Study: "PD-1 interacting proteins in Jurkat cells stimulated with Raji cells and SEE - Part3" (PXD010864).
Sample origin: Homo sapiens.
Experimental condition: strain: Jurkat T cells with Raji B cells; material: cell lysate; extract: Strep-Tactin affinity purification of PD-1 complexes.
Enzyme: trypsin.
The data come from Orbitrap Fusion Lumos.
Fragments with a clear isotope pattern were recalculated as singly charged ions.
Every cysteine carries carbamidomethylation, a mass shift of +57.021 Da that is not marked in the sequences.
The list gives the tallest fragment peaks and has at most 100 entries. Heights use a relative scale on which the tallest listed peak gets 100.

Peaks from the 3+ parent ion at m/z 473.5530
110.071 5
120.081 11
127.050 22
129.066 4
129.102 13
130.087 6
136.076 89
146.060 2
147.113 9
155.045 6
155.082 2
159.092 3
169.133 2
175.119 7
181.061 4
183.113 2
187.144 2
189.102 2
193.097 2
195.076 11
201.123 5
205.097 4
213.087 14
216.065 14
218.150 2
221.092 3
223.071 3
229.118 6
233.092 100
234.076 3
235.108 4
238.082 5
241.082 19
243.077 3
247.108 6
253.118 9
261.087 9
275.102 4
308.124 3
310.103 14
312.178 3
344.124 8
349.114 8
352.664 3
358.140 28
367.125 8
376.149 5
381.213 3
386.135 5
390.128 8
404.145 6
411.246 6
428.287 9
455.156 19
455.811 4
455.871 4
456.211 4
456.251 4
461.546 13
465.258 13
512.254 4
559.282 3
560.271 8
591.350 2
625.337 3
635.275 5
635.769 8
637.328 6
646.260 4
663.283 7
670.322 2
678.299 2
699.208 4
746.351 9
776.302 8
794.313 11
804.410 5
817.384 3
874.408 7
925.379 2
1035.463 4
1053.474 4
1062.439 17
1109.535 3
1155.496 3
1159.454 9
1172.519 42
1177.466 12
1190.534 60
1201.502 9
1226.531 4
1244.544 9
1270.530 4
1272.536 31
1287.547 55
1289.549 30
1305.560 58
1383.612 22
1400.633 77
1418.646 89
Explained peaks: 147.113 = y(1), 218.150 = y(2), 381.213 = y(3), 512.254 = y(4), 625.337 = y(5), 925.379 = y(7), 1053.474 = y(8), 1190.534 = y(9), 1305.560 = y(10), 229.118 = b(2), 794.313 = b(6), 1201.502 = b(9), 1272.536 = b(10), 129.102 = y(1)-H2O, 130.087 = y(1)-NH3, 1035.463 = y(8)-H2O, 1172.519 = y(9)-H2O, 1287.547 = y(10)-H2O, 776.302 = b(6)-H2O, 201.123 = a(2), 1244.544 = a(10), 1418.646 = p, 110.071 = imm H, 120.081 = imm F, 136.076 = imm Y
Possible identities:
  LDHKFDLMYAK and a calcium ion in place of two protons (+37.947 Da), position not fixed by the fragments | probable